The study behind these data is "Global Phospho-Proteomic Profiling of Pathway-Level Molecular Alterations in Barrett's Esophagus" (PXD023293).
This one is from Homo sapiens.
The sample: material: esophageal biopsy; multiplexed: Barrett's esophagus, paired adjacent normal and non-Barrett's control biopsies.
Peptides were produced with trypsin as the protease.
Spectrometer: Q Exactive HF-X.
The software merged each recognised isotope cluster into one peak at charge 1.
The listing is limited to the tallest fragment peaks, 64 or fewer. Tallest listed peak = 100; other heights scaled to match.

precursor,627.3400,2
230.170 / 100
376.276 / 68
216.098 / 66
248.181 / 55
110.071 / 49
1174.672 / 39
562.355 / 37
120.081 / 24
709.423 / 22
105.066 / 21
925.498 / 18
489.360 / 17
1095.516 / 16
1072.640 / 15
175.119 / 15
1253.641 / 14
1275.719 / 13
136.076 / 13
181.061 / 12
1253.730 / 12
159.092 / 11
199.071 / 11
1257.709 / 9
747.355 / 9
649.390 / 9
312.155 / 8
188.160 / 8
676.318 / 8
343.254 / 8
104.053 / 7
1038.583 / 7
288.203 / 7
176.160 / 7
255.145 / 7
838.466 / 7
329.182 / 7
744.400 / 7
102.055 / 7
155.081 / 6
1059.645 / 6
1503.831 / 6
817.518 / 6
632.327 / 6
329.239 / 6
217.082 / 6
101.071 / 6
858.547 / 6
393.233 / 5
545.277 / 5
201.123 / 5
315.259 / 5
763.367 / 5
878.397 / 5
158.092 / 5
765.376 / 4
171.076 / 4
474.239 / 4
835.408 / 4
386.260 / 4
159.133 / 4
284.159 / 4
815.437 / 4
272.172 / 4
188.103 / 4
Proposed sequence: SQLSEFWK[+229.1629]
Confidence in the match: very high, 99%
Next best: none in contention
Mods: a TMT 6/10/11-plex tag on K8; Chemical formula: C56[13C]4H89N12[15N]O16; Bond coverage: 6 of 7; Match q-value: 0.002; From protein: Cathepsin E (CTSE, P14091); Location: 40-47; Taxon: Homo sapiens; Neutral mass: 1252.665 Da; Order taken from the database: S1-Q2
Fragment annotation: 101.071 (immonium Q), 102.055 (immonium E), 120.081 (immonium F), 159.092 (immonium W), 188.103 (a2), 199.071 (b2-NH3), 216.098 (b2), 230.170 (cleaved tag), 312.155 (b3-NH3), 329.182 (b3), 376.276 (y1), 562.355 (y2), 709.423 (y3), 838.466 (y4), 878.397 (b7), 925.498 (y5), 1038.583 (y6)